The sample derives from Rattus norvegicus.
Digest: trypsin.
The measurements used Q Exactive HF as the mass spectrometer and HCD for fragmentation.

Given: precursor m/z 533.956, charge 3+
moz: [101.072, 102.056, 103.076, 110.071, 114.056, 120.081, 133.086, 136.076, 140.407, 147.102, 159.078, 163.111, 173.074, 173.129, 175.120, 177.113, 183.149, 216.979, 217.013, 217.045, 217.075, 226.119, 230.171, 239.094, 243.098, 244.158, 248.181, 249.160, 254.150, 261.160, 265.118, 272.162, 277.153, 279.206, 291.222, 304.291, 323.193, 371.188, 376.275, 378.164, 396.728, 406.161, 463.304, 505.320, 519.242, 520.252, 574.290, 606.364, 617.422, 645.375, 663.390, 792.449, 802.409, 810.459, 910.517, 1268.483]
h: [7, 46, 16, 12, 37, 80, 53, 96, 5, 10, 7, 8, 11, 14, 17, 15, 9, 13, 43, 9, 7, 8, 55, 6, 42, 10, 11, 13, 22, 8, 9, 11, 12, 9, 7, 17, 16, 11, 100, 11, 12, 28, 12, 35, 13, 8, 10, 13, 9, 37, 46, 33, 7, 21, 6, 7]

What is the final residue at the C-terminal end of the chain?
K = lysine.

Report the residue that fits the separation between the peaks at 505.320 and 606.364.
Delta = 101.044; match: threonine (T) (residue mass 101.048).

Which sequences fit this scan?
* (ac)-AEYLASIFGTEK(tmt) | 99%

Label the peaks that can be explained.
376.275 is y1, 505.320 is y2, 606.364 is y3, 663.390 is y4, 810.459 is y5, 114.056 is b1, 243.098 is b2, 406.161 is b3, 519.242 is b4, 244.158 is y2-H2O 2+, 645.375 is y4-H2O, 323.193 is y4-H2O 2+, 792.449 is y5-H2O, 396.728 is y5-H2O 2+, 378.164 is a3, 159.078 is internal AS, 249.160 is internal YL-CO, 254.150 is internal LAS-H2O, 261.160 is internal IF, 272.162 is internal LAS, 277.153 is internal YL, 102.056 is Imm-E, 120.081 is Imm-F, 136.076 is Imm-Y, 230.171 is cleaved tag